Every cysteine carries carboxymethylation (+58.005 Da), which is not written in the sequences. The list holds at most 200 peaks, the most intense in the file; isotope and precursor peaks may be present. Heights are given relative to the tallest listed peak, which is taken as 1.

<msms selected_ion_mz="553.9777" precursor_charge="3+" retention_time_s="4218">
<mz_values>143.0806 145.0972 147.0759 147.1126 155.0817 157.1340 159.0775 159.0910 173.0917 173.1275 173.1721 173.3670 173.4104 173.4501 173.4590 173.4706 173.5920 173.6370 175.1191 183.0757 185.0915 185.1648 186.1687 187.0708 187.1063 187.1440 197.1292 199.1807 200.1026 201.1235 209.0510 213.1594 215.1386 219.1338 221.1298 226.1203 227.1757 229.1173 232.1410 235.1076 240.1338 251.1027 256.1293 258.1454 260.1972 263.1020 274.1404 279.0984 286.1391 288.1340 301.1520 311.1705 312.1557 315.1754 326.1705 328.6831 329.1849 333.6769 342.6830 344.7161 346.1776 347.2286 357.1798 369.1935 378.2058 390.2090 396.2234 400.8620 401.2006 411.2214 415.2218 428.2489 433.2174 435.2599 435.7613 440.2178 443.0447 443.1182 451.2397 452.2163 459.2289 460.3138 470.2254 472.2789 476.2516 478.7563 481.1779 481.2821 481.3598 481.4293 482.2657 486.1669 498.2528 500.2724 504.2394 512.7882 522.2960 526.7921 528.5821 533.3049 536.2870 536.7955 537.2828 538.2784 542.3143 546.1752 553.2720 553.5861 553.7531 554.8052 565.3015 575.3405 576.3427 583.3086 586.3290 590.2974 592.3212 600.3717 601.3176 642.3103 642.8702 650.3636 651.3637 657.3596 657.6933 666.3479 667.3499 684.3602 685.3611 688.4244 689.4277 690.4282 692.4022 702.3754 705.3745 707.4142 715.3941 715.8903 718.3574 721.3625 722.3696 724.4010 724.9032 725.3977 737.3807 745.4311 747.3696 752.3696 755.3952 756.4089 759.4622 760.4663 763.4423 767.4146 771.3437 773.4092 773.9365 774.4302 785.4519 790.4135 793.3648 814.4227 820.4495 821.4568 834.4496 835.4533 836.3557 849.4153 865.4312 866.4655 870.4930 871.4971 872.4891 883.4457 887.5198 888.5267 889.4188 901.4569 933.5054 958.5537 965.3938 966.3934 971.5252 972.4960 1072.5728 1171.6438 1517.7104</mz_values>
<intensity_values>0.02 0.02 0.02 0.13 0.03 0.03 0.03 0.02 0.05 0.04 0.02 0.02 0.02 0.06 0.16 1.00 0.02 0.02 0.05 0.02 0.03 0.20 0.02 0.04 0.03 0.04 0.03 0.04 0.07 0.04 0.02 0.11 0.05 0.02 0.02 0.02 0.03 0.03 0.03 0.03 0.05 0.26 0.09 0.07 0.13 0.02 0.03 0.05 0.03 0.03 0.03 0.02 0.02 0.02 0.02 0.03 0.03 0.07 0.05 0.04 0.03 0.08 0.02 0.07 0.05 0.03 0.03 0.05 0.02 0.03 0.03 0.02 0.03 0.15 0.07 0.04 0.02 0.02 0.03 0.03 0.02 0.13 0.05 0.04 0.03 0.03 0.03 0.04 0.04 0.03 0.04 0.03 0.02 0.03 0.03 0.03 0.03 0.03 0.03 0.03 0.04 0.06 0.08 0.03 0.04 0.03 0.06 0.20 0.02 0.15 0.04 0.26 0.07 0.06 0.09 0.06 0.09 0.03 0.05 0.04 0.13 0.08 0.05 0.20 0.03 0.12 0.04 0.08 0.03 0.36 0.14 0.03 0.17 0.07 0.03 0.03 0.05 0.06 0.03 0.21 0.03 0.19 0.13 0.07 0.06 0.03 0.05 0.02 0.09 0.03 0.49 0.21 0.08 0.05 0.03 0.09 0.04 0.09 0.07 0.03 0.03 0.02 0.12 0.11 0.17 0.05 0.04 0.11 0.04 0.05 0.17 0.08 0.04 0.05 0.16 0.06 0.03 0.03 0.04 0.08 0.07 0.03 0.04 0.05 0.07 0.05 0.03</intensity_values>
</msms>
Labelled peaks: 147.1126 y1, 260.1972 y2, 347.2286 y3, 460.3138 y4, 575.3405 y5, 688.4244 y6, 344.7161 y6(2+), 759.4622 y7, 887.5198 y8, 958.5537 y9, 258.1454 b2, 601.3176 b5, 773.4092 b7, 901.4569 b8, 451.2397 b8(2+), 972.4960 b9, 870.4930 y8-NH3, 435.2599 y8-H2O(2+), 240.1338 b2-H2O, 185.0915 b3-H2O(2+), 470.2254 b4-H2O, 583.3086 b5-H2O, 684.3602 b6-H2O, 342.6830 b6-H2O(2+), 755.3952 b7-H2O, 883.4457 b8-H2O, 301.1520 int TAQ, 472.2789 int KETL, 435.7613 y8-H2O(2+) iso1, 576.3427 y5 iso1, 685.3611 b6-H2O iso1, 689.4277 y6 iso1, 690.4282 y6 iso2, 760.4663 y7 iso1, 871.4971 y8-NH3 iso1, 888.5267 y8 iso1
Suggested sequence: EKETLTAQALDLSLK [0.99]
Modifications: none
Chemical formula: C72H126N18O26
Calculated mass: 1658.9091 Da
Explained intensity: 30%
Bond coverage: 11 of 14
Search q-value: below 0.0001
Precursor neutral mass: 1658.911 Da
Residues the ladder does not order: E1-K2, E3-L5
Probably co-isolated: SSVLENFVGR (2+, m/z 554.29): 175.1191 y1, 232.1410 y2, 274.1404 b3, 592.3212 y5, 721.3625 y6, 834.4496 y7

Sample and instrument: The sample comes from Sus scrofa. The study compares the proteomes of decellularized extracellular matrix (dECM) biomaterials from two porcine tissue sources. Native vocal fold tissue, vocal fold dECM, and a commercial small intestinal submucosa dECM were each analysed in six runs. Sample details: material: vocal fold; treatment: decellularized. Peptides were produced with trypsin as the protease. Spectra were acquired on Orbitrap Fusion.